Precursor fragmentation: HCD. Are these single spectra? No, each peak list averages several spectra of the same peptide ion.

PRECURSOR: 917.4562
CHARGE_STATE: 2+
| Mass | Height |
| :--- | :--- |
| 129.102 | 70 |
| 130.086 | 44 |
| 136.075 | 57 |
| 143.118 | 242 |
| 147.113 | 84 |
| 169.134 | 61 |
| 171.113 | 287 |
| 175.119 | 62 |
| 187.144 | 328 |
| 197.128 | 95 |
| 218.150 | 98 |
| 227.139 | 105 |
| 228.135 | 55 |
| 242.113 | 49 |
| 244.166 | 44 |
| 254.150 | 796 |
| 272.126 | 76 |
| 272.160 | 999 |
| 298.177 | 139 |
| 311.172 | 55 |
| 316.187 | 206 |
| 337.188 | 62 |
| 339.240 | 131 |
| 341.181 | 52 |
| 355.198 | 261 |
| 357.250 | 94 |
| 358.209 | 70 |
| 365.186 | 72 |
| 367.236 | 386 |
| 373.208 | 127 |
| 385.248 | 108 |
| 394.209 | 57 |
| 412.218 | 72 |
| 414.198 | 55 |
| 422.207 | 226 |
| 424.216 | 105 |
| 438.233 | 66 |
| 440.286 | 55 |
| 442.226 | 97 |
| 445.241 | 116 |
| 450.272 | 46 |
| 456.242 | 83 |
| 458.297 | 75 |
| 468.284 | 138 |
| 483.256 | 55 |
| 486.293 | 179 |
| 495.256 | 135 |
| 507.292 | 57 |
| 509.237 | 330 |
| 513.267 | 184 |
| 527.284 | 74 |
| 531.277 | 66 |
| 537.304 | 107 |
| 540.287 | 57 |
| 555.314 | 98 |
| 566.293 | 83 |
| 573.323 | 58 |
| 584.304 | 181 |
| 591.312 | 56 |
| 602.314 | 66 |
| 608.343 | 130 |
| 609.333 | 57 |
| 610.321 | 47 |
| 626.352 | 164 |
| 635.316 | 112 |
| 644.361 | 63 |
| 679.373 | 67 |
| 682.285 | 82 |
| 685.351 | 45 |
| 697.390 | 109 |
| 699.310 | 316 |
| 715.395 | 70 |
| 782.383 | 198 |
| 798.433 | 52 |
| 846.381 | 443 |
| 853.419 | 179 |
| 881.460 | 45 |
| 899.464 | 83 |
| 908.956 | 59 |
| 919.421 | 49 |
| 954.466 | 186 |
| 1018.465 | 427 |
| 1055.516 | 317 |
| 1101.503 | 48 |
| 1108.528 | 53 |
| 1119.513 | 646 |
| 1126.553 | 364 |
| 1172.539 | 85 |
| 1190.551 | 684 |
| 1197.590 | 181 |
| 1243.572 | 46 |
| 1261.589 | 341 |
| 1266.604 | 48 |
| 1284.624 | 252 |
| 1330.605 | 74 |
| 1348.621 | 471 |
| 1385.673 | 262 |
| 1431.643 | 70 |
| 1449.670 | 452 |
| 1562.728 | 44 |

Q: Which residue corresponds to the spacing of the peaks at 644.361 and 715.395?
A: The gap amounts to 71.034; the matching residue is alanine (A) at residue mass 71.037.

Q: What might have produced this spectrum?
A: {"GITITSAATTAFW[+3.9949]SGM[+15.9949]AK": "near certain"}

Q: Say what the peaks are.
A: 129.102 y1-H2O, 130.086 y1-NH3, 143.118 a2, 147.113 y1, 171.113 b2, 218.150 y2, 244.166 a3, 254.150 b3-H2O, 272.160 b3, 298.177 internal TIT-H2O, 316.187 internal TIT, 357.250 a4, 358.209 y4-CH4SO, 365.186 y3, 367.236 b4-H2O, 373.208 internal ITSA, 385.248 b4, 422.207 y4, 445.241 y5-CH4SO, 458.297 a5, 468.284 b5-H2O, 486.293 b5, 509.237 y5, 555.314 b6-H2O, 573.323 b6, 626.352 b7-H2O, 635.316 y6-CH4SO, 644.361 b7, 682.285 y6-NH3, 697.390 b8-H2O, 699.310 y6, 715.395 b8, 782.383 y7-CH4SO, 798.433 b9-H2O, 846.381 y7, 853.419 y8-CH4SO, 954.466 y9-CH4SO, 1018.465 y9, 1055.516 y10-CH4SO, 1101.503 y10-H2O, 1119.513 y10, 1126.553 y11-CH4SO, 1172.539 y11-H2O, 1190.551 y11, 1197.590 y12-CH4SO, 1243.572 y12-H2O, 1261.589 y12, 1284.624 y13-CH4SO, 1330.605 y13-H2O, 1348.621 y13, 1385.673 y14-CH4SO, 1449.670 y14

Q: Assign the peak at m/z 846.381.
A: It is y7 at m/z 846.381: the last 7 residues (FWSGMAK), charge 1+.

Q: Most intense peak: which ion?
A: The peak at m/z 272.160 is assigned to b3, which represents the first 3 residues (GIT), charge 1+.